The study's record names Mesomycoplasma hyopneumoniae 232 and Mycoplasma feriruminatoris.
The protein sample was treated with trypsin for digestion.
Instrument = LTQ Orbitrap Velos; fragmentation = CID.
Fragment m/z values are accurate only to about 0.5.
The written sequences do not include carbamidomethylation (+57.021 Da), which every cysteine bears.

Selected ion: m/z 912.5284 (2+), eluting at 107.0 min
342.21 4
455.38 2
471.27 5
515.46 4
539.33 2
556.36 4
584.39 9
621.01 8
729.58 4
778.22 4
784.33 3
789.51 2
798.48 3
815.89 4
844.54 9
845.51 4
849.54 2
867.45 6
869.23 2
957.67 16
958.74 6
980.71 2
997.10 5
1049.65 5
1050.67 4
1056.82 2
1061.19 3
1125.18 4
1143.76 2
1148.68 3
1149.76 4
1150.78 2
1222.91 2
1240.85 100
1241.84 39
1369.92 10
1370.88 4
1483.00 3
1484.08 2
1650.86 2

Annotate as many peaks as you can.
515.46  y4
729.58  y6
844.54  y7
957.67  y8
1056.82  y9
1143.76  y10
1240.85  y11
621.01  y11(2+)
1369.92  y12
1483.00  y13
798.48  y14(2+)
342.21  b3
455.38  b4
584.39  b5
867.45  b8
980.71  b9
1222.91  y11-H2O
849.54  b8-H2O
556.36  a5
845.51  y7 M+1
958.74  y8 M+1
1241.84  y11 M+1
1370.88  y12 M+1
1484.08  y13 M+1

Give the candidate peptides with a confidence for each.
VEILEPSVIDTINILR
Assignment confidence: 0.99

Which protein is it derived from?
ATP-dependent serine proteinase, heat shock protein (clpB, Q601C4, Mesomycoplasma hyopneumoniae), residues 184 to 199.

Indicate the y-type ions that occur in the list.
y4, y6, y7, y8, y9, y10, y11, y12, y13 and y14.